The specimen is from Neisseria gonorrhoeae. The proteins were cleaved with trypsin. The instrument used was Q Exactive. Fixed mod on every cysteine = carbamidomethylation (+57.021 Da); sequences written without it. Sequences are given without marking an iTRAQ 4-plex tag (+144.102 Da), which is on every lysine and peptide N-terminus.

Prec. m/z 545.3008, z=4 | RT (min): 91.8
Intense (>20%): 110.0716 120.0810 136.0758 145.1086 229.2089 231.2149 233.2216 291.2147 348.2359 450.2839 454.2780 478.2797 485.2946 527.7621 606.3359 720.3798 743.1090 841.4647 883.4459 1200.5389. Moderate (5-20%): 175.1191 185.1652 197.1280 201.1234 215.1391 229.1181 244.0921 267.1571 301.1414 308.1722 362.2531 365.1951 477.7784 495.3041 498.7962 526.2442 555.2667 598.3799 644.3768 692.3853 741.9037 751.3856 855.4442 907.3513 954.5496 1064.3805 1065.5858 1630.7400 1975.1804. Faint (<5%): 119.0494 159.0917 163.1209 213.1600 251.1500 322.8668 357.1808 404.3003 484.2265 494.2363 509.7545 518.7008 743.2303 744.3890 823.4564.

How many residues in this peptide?
17 residues.

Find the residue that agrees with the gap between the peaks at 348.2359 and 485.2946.
Observed 137.0587, residue mass 137.0589, matched to histidine (H).

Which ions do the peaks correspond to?
y1 (291.2147), y2 (348.2359), y3 (485.2946), y4 (598.3799), y7 (841.4647), y8 (954.5496), y8++ (477.7784), b1 (308.1722), b2 (365.1951), b3 (478.2797), b4 (606.3359), b5 (720.3798), b6 (883.4459), y7-H2O (823.4564), y9-H2O (1065.5858), a3 (450.2839), a5 (692.3853), a6 (855.4442), int LV-CO (185.1652), int VE-CO (201.1234), int LV (213.1600), int VE (229.1181), int GGE (244.0921), int LH (251.1500), H immonium (110.0716), Y immonium (136.0758), cleaved tag (145.1086)

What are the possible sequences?
YGIQNYLVEIGGELHGK
Certainty: 99%